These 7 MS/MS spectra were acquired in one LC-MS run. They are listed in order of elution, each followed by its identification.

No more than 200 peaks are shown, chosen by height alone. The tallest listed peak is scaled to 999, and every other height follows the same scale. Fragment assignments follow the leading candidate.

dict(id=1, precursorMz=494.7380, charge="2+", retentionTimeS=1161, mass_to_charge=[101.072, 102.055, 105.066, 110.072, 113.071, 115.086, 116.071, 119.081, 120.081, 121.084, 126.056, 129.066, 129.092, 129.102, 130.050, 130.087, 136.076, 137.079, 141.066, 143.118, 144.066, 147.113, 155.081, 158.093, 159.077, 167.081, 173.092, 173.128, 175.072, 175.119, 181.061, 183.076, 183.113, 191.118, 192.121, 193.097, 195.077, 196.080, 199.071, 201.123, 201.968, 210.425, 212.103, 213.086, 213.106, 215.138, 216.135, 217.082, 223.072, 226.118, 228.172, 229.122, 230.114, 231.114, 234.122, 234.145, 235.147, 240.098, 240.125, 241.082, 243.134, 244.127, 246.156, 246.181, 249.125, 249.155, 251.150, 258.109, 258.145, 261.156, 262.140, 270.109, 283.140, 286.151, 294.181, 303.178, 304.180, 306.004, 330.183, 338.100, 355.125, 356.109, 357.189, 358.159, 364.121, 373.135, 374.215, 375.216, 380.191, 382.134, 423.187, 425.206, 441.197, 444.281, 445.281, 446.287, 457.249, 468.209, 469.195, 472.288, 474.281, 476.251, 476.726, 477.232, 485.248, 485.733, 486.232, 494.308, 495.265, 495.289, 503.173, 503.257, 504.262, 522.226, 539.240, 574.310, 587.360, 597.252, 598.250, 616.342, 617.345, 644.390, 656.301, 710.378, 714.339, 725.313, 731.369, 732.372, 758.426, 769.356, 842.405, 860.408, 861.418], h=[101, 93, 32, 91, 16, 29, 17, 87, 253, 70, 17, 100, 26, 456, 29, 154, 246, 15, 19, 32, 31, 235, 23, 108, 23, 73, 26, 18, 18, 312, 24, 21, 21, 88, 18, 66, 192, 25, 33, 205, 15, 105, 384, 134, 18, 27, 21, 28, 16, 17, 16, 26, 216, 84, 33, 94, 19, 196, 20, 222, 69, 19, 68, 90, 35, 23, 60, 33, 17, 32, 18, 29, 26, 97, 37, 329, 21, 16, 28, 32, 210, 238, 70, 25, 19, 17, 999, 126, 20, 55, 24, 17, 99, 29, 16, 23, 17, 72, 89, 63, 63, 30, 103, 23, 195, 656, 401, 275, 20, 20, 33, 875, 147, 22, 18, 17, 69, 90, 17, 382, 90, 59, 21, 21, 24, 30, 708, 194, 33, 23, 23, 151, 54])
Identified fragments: 175.119 y1 +R, 246.156 y2 +A, 303.178 y3 +G, 374.215 y4 +A, 503.257 y5 +E, 616.342 y6 +L, 731.369 y7 +D, 860.408 y8 +E, 258.109 b2 +QE, 373.135 b3 +D, 158.093 y1-NH3, 286.151 y3-NH3, 357.189 y4-NH3, 485.248 y5-H2O, 714.339 y7-NH3, 842.405 y8-H2O, 240.098 b2-H2O, 241.082 b2-NH3, 355.125 b3-H2O, 356.109 b3-NH3, 468.209 b4-H2O, 469.195 b4-NH3, 597.252 b5-H2O, 725.313 b7-H2O, 101.072 a1, 230.114 a2, 485.733 precursor-H2O 2+, 129.066 internal-AG, 215.138 internal-LE-CO, 243.134 internal-LE, 358.159 internal-EDL, 102.055 immonium E, 304.180 y3 isotope, 375.216 y4 isotope, 486.232 precursor-H2O 2+ isotope, 504.262 y5 isotope, 598.250 b5-H2O isotope, 617.345 y6 isotope, 732.372 y7 isotope, 861.418 y8 isotope
Potential peptides: {"QEDLEAGAR": "99%"}
Source protein: Cysteine--tRNA ligase (cysS, Q18CD5)
Observed mass: 987.461 Da

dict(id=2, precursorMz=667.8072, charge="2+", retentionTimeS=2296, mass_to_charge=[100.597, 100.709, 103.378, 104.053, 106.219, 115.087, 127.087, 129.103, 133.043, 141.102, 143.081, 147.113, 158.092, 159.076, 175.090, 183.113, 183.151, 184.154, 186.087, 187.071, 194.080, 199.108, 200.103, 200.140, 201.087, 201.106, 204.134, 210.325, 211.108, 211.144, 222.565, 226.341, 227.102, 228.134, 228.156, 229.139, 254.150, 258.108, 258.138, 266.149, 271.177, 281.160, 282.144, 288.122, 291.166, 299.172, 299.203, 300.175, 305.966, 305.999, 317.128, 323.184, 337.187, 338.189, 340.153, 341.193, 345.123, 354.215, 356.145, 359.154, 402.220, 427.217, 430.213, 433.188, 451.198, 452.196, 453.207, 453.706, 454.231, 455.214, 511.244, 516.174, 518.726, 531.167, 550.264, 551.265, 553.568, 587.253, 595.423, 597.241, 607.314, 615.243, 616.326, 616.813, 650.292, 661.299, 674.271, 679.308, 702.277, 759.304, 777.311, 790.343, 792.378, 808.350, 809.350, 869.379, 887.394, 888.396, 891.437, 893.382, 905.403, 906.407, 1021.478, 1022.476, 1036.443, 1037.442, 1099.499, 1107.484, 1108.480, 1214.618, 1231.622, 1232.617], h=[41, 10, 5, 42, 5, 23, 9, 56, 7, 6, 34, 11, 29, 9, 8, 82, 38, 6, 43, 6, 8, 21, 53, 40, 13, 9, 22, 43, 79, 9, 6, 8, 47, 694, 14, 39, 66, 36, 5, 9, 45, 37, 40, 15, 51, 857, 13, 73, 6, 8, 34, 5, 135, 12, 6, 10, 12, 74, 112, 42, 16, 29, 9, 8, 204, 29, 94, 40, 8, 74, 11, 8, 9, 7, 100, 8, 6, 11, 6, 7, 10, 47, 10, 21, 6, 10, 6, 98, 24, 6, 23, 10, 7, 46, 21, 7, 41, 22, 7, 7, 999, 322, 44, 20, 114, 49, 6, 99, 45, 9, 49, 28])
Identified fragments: 147.113 y1 +K, 204.134 y2 +G, 291.166 y3 +S, 451.198 y4 +C[Carbamidomethyl], 550.264 y5 +V, 679.308 y6 +E, 808.350 y7 +E, 905.403 y8 +P, 453.207 y8 2+, 1036.443 y9 +M, 518.726 y9 2+, 1107.484 y10 +A, 228.134 b2 +LN, 299.172 b3 +A, 430.213 b4 +M, 129.103 y1-H2O, 433.188 y4-H2O, 661.299 y6-H2O, 790.343 y7-H2O, 887.394 y8-H2O, 211.108 b2-NH3, 281.160 b3-H2O, 282.144 b3-NH3, 200.140 a2, 271.177 a3, 402.220 a4, 158.092 internal-NA-CO, 186.087 internal-NA, 199.108 internal-PE-CO, 227.102 internal-PE, 317.128 internal-NAM, 356.145 internal-PEE, 455.214 internal-PEEV, 615.243 internal-PEEVC[Carbamidomethyl], 702.277 internal-PEEVC[Carbamidomethyl]S, 104.053 immonium M, 133.043 immonium C(cam), 229.139 b2 isotope, 300.175 b3 isotope, 453.706 y8 2+ isotope, 551.265 y5 isotope, 809.350 y7 isotope, 888.396 y8-H2O isotope, 906.407 y8 isotope, 1037.442 y9 isotope, 1108.480 y10 isotope
Potential peptides: {"LNAMPEEVC[Carbamidomethyl]SGK": "99%"}
Source protein: (R)-2-hydroxyisocaproyl-CoA dehydratase beta subunit (hadC, Q5U923)
Observed mass: 1333.600 Da

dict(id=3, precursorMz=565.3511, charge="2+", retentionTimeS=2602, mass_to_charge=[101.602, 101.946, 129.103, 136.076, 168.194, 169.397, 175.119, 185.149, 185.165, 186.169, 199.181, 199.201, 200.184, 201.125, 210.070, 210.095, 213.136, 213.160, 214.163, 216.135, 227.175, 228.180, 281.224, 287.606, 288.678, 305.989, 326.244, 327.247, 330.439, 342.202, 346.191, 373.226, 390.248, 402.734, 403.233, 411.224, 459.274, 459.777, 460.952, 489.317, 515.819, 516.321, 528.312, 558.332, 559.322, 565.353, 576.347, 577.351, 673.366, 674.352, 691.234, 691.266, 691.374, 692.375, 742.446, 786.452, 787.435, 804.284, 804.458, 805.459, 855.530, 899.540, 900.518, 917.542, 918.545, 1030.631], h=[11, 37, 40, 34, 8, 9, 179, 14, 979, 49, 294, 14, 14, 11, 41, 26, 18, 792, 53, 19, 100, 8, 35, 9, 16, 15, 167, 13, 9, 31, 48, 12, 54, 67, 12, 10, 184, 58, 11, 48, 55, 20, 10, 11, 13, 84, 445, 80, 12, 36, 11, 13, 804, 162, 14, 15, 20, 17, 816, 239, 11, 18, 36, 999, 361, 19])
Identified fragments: 175.119 y1 +R, 390.248 y3 +SK, 489.317 y4 +V, 576.347 y5 +S, 288.678 y5 2+, 691.374 y6 +D, 346.191 y6 2+, 804.458 y7 +I, 402.734 y7 2+, 917.542 y8 +I, 459.274 y8 2+, 1030.631 y9 +I, 515.819 y9 2+, 213.160 b2 +VI, 326.244 b3 +I, 558.332 y5-H2O, 559.322 y5-NH3, 673.366 y6-H2O, 674.352 y6-NH3, 786.452 y7-H2O, 787.435 y7-NH3, 899.540 y8-H2O, 900.518 y8-NH3, 185.165 a2, 565.353 precursor 2+, 199.181 internal-II-CO, 216.135 internal-SK, 227.175 internal-II, 342.202 internal-IID, 186.169 a2 isotope, 200.184 internal-II-CO isotope, 214.163 b2 isotope, 228.180 internal-II isotope, 327.247 b3 isotope, 403.233 y7 2+ isotope, 459.777 y8 2+ isotope, 516.321 y9 2+ isotope, 577.351 y5 isotope, 692.375 y6 isotope, 805.459 y7 isotope, 918.545 y8 isotope
Potential peptides: {"VIIIDSVSKR": "99%"}
Source protein: Aminotransferase (aspB, Q18BK6)
Observed mass: 1128.688 Da

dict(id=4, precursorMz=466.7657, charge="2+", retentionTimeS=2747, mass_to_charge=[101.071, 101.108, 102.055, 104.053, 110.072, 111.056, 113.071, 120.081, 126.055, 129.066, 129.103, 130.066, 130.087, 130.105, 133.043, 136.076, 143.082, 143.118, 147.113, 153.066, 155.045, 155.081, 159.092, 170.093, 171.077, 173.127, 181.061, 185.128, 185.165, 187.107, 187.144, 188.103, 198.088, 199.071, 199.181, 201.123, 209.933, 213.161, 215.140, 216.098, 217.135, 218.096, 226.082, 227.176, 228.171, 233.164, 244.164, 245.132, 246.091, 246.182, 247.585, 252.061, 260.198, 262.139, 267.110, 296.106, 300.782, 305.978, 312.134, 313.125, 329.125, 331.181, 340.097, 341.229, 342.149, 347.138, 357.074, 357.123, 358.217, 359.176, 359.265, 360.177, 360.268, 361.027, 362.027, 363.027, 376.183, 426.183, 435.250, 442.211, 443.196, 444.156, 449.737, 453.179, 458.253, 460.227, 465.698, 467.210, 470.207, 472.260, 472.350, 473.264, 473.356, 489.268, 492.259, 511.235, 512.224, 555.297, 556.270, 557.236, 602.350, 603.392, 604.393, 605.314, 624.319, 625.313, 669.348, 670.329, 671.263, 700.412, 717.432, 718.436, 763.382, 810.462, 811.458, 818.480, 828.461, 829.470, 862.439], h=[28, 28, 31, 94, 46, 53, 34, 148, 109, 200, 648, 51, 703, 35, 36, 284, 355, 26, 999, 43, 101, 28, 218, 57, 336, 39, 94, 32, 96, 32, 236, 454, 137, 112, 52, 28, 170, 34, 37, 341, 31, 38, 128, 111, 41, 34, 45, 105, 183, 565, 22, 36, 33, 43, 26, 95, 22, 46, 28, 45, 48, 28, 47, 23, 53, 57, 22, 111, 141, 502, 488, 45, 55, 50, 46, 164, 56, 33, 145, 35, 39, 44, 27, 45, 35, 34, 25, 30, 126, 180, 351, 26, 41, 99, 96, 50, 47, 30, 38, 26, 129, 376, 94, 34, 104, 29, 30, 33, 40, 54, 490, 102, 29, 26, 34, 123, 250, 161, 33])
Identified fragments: 147.113 y1 +K, 246.182 y2 +V, 359.265 y3 +L, 472.350 y4 +L, 603.392 y5 +M, 717.432 y6 +N, 818.480 y7 +T, 216.098 b2 +NT, 129.103 y1-H2O, 130.087 y1-NH3, 228.171 y2-H2O, 700.412 y6-NH3, 198.088 b2-H2O, 199.071 b2-NH3, 312.134 b3-H2O, 444.156 b4-NH3, 557.236 b5-NH3, 670.329 b6-NH3, 188.103 a2, 458.253 precursor-NH3 2+, 185.165 internal-LV-CO, 199.181 internal-LL-CO, 213.161 internal-LV, 217.135 internal-ML-CO, 218.096 internal-NM-CO, 227.176 internal-LL, 245.132 internal-ML, 246.091 internal-NM, 329.125 internal-TNM-H2O, 347.138 internal-TNM, 358.217 internal-MLL, 359.176 internal-NML, 472.260 internal-NMLL, 101.108 immonium K, 104.053 immonium M, 130.105 y1-H2O isotope, 360.177 internal-NML isotope, 360.268 y3 isotope, 473.264 internal-NMLL isotope, 473.356 y4 isotope, 604.393 y5 isotope, 718.436 y6 isotope
Potential peptides: {"NTNMLLVK": "99%"}
Source protein: Uncharacterized protein (CD630_27160, Q183F1)
Observed mass: 931.517 Da

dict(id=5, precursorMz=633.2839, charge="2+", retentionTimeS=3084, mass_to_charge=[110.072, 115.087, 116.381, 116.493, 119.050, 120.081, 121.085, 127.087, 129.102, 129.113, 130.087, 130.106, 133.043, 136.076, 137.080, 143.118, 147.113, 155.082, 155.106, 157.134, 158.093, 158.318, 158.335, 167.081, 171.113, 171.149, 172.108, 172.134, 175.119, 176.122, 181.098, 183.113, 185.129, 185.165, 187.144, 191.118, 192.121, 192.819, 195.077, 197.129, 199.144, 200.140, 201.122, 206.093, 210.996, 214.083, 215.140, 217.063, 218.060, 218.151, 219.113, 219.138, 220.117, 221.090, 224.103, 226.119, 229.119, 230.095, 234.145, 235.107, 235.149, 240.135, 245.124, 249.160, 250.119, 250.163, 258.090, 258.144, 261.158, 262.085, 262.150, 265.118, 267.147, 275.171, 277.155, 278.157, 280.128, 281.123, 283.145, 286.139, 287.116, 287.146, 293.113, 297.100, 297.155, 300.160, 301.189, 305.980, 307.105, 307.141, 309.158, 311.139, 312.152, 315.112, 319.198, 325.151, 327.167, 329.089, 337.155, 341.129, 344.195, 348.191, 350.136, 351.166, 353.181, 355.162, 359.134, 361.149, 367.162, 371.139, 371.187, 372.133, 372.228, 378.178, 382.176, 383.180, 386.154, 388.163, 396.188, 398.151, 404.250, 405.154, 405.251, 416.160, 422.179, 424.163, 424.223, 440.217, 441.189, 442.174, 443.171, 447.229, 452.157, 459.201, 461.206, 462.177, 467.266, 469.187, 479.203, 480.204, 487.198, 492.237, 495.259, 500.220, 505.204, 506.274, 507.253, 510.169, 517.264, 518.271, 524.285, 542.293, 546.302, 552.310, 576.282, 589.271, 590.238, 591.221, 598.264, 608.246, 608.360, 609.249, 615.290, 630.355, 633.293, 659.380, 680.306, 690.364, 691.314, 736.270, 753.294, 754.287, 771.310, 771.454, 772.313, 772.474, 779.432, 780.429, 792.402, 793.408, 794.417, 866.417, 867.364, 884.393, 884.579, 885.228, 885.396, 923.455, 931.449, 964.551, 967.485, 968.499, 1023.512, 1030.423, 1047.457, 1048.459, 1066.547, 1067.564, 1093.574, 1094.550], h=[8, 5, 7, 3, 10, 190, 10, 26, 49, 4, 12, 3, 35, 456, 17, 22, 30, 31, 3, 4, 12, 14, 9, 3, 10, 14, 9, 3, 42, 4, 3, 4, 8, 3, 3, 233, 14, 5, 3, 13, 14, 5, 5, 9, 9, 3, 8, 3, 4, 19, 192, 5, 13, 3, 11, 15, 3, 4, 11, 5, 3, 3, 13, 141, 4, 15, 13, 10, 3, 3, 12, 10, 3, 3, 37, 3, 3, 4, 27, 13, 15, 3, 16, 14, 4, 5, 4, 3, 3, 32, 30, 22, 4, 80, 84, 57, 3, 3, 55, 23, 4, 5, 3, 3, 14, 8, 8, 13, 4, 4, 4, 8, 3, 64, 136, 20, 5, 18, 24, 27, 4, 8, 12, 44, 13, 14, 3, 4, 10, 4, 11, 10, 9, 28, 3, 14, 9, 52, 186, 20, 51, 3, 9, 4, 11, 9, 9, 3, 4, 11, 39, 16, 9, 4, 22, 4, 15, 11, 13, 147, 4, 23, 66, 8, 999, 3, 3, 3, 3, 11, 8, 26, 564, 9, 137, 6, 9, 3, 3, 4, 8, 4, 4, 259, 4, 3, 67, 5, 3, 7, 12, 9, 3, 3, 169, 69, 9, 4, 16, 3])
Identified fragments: 175.119 y1 +R, 262.150 y2 +S, 422.179 y3 +C[Carbamidomethyl], 479.203 y4 +G, 608.246 y5 +E, 771.310 y6 +Y, 386.154 y6 2+, 884.393 y7 +I, 1047.457 y8 +Y, 219.113 b2 +AF, 382.176 b3 +Y, 495.259 b4 +I, 158.093 y1-NH3, 245.124 y2-NH3, 405.154 y3-NH3, 462.177 y4-NH3, 590.238 y5-H2O, 591.221 y5-NH3, 753.294 y6-H2O, 754.287 y6-NH3, 867.364 y7-NH3, 1030.423 y8-NH3, 191.118 a2, 467.266 a4, 218.060 internal-GC[Carbamidomethyl], 249.160 internal-YI-CO, 265.118 internal-YE-CO, 277.155 internal-YI, 283.145 internal-FY-CO, 293.113 internal-YE, 311.139 internal-FY, 350.136 internal-YEG, 424.223 internal-FYI, 440.217 internal-YIY, 510.169 internal-YEGC[Carbamidomethyl], 120.081 immonium F, 129.113 immonium R, 133.043 immonium C(cam), 136.076 immonium Y, 121.085 immonium F isotope, 137.080 immonium Y isotope, 176.122 y1 isotope, 192.121 a2 isotope, 220.117 b2 isotope, 250.163 internal-YI-CO isotope, 278.157 internal-YI isotope, 383.180 b3 isotope, 480.204 y4 isotope, 609.249 y5 isotope, 772.313 y6 isotope, 885.396 y7 isotope, 1048.459 y8 isotope
Potential peptides: {"AFYIYEGC[Carbamidomethyl]SR": "99%"}
Source protein: MBL fold metallo-hydrolase (CD630_33480, Q180J3)
Observed mass: 1264.553 Da

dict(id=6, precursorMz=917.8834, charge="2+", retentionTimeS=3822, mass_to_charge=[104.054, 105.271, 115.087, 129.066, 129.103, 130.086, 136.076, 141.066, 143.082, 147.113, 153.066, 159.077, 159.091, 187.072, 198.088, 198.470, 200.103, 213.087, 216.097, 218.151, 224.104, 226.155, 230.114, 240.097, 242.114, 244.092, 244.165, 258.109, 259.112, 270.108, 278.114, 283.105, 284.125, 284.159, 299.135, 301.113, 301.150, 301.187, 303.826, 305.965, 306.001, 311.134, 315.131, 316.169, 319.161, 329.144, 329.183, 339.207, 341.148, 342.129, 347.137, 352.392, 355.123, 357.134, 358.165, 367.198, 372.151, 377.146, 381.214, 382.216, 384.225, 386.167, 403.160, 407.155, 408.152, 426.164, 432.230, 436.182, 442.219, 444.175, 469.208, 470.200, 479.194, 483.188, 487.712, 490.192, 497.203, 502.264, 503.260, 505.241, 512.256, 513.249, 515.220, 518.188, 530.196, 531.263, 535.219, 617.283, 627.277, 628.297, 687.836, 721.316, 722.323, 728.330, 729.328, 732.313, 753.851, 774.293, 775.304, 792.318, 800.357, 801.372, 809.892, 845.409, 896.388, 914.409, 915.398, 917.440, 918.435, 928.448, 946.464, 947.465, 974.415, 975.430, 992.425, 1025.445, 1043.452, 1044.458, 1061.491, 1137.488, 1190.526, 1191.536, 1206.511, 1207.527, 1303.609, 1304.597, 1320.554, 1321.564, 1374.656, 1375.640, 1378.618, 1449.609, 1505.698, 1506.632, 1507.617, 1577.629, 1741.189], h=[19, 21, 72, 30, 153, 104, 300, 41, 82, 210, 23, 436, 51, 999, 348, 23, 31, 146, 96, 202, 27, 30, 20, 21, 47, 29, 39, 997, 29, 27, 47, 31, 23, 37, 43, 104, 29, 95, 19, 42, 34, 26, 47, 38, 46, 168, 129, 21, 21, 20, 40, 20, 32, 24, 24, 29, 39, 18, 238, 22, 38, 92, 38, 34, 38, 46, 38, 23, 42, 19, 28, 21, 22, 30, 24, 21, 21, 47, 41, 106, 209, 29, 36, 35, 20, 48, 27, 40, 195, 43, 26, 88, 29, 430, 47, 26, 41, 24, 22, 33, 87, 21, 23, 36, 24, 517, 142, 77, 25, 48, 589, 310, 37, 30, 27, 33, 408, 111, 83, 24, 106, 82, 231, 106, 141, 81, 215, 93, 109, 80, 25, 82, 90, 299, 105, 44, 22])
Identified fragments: 147.113 y1 +K, 218.151 y2 +A, 381.214 y3 +Y, 512.256 y4 +M, 627.277 y5 +D, 728.330 y6 +T, 914.409 y7 +W, 1043.452 y8 +E, 1206.511 y9 +Y, 1320.554 y10 +N, 1449.609 y11 +E, 1506.632 y12 +G, 187.072 b2 +DA, 258.109 b3 +A, 329.144 b4 +A, 386.167 b5 +G, 792.318 b8 +ENY, 129.103 y1-H2O, 130.086 y1-NH3, 896.388 y7-H2O, 1025.445 y8-H2O, 240.097 b3-H2O, 311.134 b4-H2O, 497.203 b6-H2O, 159.077 a2, 230.114 a3, 301.150 a4, 115.087 internal-AA-CO, 129.066 internal-AG, 143.082 internal-AA, 200.103 internal-AAG, 216.097 internal-EN-CO, 244.092 internal-EN, 278.114 internal-NY, 283.105 internal-GEN-H2O, 301.113 internal-GEN, 372.151 internal-AGEN, 403.160 internal-WTD, 407.155 internal-ENY, 479.194 internal-YEW, 104.054 immonium M, 136.076 immonium Y, 159.091 immonium W, 259.112 b3 isotope, 382.216 y3 isotope, 729.328 y6 isotope, 1044.458 y8 isotope, 1321.564 y10 isotope
Potential peptides: {"DAAAGENYEWTDMYAK": "99%"}
Source protein: Rubrerythrin (rbr, Q18A24)
Observed mass: 1833.752 Da

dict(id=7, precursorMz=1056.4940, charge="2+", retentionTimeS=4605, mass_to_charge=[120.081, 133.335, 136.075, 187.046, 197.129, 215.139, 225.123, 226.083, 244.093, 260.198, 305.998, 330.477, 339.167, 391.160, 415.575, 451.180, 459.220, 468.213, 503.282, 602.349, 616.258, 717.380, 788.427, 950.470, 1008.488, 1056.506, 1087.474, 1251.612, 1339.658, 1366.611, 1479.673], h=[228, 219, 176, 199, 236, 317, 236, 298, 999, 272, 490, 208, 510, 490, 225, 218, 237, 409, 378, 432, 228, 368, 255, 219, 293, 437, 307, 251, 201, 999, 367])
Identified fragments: 260.198 y2 +IK, 503.282 y4 +NE, 602.349 y5 +V, 717.380 y6 +D, 788.427 y7 +A, 1008.488 y9 +GY, 1366.611 y12 +DEN, 1479.673 y13 +L, 225.123 b2-H2O, 339.167 b3-H2O, 468.213 b4-H2O, 616.258 b5-NH3, 1087.474 b9-NH3, 215.139 a2, 226.083 internal-NE-H2O, 244.093 internal-NE, 391.160 internal-NEF, 120.081 immonium F, 136.075 immonium Y
Potential peptides: {"ELNEFLDENGYADVNEIK": "90%"}
Source protein: Dihydroorotate dehydrogenase B (NAD(+)), catalytic subunit (pyrD2, Q181U4)
Observed mass: 2110.973 Da

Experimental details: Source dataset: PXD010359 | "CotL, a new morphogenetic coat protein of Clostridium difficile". Derived from Clostridioides difficile 630. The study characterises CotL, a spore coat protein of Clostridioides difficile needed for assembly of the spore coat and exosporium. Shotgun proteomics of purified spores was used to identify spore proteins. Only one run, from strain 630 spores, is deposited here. The sample: strain: 630; material: spores; extract: total spore proteins, urea 8 M. Digested with trypsin. Fragmentation was carried out by HCD, with Q Exactive HF as the instrument.